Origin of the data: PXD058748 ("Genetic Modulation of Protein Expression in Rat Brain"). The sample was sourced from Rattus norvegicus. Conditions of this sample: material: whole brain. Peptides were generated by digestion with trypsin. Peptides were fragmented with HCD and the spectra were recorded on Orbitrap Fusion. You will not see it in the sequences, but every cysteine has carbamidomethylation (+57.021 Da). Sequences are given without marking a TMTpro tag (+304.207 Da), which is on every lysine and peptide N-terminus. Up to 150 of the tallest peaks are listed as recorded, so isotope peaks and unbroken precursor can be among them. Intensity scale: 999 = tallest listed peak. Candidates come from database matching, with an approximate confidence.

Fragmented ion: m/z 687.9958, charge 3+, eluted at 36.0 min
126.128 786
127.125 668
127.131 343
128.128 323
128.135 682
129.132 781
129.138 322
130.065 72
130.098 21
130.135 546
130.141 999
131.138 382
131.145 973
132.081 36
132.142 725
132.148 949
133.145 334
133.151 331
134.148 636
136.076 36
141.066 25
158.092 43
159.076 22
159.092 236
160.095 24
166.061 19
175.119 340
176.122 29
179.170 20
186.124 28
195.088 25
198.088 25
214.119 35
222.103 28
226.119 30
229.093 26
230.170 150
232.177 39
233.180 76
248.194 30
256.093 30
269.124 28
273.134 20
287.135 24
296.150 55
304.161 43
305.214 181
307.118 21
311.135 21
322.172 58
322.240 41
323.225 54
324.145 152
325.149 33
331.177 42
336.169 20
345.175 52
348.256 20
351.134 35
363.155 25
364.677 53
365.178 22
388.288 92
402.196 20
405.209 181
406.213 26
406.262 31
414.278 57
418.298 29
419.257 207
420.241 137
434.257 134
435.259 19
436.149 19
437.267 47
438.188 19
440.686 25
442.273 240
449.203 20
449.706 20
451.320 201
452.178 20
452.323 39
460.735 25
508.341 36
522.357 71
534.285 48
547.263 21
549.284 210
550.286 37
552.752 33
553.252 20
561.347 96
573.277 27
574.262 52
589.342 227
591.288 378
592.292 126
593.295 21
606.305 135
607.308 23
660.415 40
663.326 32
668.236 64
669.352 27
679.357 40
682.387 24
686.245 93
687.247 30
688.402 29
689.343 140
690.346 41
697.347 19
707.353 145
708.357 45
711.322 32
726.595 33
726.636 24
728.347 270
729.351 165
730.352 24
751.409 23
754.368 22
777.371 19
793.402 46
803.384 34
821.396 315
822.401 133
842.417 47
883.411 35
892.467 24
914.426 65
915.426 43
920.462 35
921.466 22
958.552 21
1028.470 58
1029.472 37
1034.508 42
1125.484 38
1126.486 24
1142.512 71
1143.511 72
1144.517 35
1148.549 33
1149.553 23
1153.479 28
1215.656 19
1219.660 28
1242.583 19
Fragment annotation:
- 175.12: y1+ +R
- 304.16: y2+ +E
- 405.21: y3+ +T
- 591.29: y4+ +W
- 296.15: y4++
- 728.35: y5+ +H
- 364.68: y5++
- 914.43: y6+ +W
- 1028.47: y7+ +N
- 1142.51: y8+ +N
- 434.26: b1+ +E
- 549.28: b2+ +D
- 606.31: b3+ +G
- 707.35: b4+ +T
- 821.40: b5+ +N
- 920.46: b6+ +V
- 1034.51: b7+ +N
- 1148.55: b8+ +N
- 158.09: y1-NH3+
- 287.14: y2-NH3+
- 573.28: y4-H2O+
- 574.26: y4-NH3+
- 711.32: y5-NH3+
- 449.20: y6-NH3++
- 1125.48: y8-NH3+
- 803.38: b5-H2O+
- 406.26: a1+
- 679.36: a4+
- 793.40: a5+
- 892.47: a6+
- 141.07: internal GT-H2O
- 159.08: internal GT
- 186.12: internal NV-CO
- 214.12: internal NV
- 229.09: internal NN
- 324.15: internal WH
- 438.19: internal NWH
- 159.09: immonium W
- 305.21: cleaved tag
- 126.13: reporter ion
- 127.13: reporter ion
- 127.13: reporter ion
- 128.13: reporter ion
- 128.14: reporter ion
- 129.13: reporter ion
- 129.14: reporter ion
- 130.14: reporter ion
- 130.14: reporter ion
- 131.14: reporter ion
- 131.15: reporter ion
- 132.14: reporter ion
- 132.15: reporter ion
- 133.15: reporter ion
- 133.15: reporter ion
- 134.15: reporter ion
- 160.10: immonium W isotope
- 176.12: y1+ isotope
- 325.15: internal WH isotope
- 365.18: y5++ isotope
- 406.21: y3+ isotope
- 435.26: b1+ isotope
- 449.71: y6-NH3++ isotope
- 550.29: b2+ isotope
- 592.29: y4+ isotope
- 593.30: y4+ 2nd isotope
- 607.31: b3+ isotope
- 708.36: b4+ isotope
- 729.35: y5+ isotope
- 730.35: y5+ 2nd isotope
- 822.40: b5+ isotope
- 915.43: y6+ isotope
- 921.47: b6+ isotope
- 1029.47: y7+ isotope
- 1126.49: y8-NH3+ isotope
- 1143.51: y8+ isotope
- 1144.52: y8+ 2nd isotope
- 1149.55: b8+ isotope
Likeliest peptide: EDGTNVNNWHWTER
P(correct): 99%
Other possibilities: none
Mods: only the fixed ones | Formula: C83[13C]7H129N25[15N]2O29 | Precursor error: +1.5 ppm | Bond coverage: 13 of 13 | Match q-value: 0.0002 | Source protein: Activator of HSP90 ATPase homolog 2 (Ahsa2, A0A0G2K7W5) | Protein positions: 17-30 | Species: Rattus norvegicus | Residues the ladder does not order: none